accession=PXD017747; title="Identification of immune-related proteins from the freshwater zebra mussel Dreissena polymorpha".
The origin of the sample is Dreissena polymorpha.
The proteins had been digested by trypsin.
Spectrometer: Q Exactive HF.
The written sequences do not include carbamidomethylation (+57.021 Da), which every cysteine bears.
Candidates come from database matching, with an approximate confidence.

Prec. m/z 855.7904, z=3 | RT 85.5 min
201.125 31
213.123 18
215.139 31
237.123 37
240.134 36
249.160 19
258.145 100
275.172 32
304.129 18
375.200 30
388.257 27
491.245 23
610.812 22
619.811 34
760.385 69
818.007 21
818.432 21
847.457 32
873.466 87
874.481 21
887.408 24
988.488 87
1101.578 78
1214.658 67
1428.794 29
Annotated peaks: 275.172 y2+, 388.257 y3+, 760.385 y6+, 873.466 y7+, 988.488 y8+, 1101.578 y9+, 1214.658 y10+, 1428.794 y12+, 258.145 b3+, 619.811 b11++, 240.134 b3-H2O+, 610.812 b11-H2O++, 215.139 TL internal
Assignment: VGTYLESHIHTLLLDIEQDIQK - firm, 99%
Mods: none
Molecular formula: C115H185N29O37
Calculated mass: 2564.3486 Da
Mass error: +0.3 ppm
Share of listed intensity explained: 70%
Bond coverage: 10 of 21
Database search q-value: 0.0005
Measured neutral mass: 2564.349 Da
Residues whose order the peaks leave open: V1-T3, Y4-H10, E17-D19, Q21-K22